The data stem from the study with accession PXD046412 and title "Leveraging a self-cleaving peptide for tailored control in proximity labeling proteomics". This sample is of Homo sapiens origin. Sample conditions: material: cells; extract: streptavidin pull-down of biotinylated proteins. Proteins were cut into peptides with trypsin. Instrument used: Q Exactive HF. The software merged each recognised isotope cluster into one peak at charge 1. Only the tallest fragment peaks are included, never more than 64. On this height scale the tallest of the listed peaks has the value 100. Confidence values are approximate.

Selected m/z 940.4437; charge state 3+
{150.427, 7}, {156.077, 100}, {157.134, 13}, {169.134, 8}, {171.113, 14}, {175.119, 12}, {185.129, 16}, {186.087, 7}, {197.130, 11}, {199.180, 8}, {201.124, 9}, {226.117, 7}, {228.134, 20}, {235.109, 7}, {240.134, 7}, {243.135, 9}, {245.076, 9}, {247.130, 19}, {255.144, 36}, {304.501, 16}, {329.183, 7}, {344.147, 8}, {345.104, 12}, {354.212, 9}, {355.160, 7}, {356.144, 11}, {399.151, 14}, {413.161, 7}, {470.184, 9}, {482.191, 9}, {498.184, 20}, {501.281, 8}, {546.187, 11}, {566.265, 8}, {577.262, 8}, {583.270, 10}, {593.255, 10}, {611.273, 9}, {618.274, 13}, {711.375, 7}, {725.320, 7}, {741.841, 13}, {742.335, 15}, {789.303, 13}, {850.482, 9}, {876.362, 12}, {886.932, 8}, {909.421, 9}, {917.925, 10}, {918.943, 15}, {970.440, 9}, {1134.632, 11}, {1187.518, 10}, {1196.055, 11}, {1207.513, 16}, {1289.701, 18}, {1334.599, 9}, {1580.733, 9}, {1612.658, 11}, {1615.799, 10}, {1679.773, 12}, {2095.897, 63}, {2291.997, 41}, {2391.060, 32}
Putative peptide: GIDDNLDEIPDGEM(ox)PQVDHLVFVVH, 90%
Mods: oxidation on M14 | Bonds covered: 6 of 24 | Protein match: SEC23-interacting protein (SEC23IP, Q9Y6Y8) | Residues: 427-451 | Neutral mass: 2818.309 Da | Peptide ends: one end was not made by the enzyme | Residues whose order the peaks leave open: G1-I2, D3-M14, P15-V21
Interpreted peaks: {"156.077": "y1", "171.113": "b2", "255.144": "y2", "344.147": "int IDD", "345.104": "int DDN", "354.212": "y3", "399.151": "int PDGE", "498.184": "b5-NH3", "501.281": "y4", "546.187": "int PDGEM(ox)", "909.421": "y16-NH3^2+", "1289.701": "y11"}